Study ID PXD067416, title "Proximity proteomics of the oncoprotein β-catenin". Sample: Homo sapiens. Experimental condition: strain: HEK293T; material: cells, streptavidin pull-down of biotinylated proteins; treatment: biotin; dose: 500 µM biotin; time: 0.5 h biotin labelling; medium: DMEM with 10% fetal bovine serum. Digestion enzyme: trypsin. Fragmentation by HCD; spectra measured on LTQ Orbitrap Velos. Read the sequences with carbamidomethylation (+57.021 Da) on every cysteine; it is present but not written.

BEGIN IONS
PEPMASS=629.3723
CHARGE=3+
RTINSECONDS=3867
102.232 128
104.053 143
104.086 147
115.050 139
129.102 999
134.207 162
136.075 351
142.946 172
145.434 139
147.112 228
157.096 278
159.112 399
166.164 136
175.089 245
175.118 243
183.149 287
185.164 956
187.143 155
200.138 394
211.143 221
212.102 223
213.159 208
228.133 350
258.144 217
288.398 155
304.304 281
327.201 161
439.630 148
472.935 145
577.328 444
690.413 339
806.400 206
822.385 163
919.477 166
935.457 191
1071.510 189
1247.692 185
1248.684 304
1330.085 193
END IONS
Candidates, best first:
1. IVNALKSQVDKLTLTSR, 90%
Precursor error: -2.4 ppm | Bonds covered: 6 of 16 | Source protein: Ornithine aminotransferase, mitochondrial (OAT, P04181) | Precursor neutral mass: 1885.095 Da | Stretches of unproven order: I1-V2, A4-K6, S7-K11, T13-S16
Fragment assignments: y1 at 175.118; a2 at 185.164; b2 at 213.159; b3 at 327.201; y5 at 577.328; y6 at 690.413; y11 at 1247.692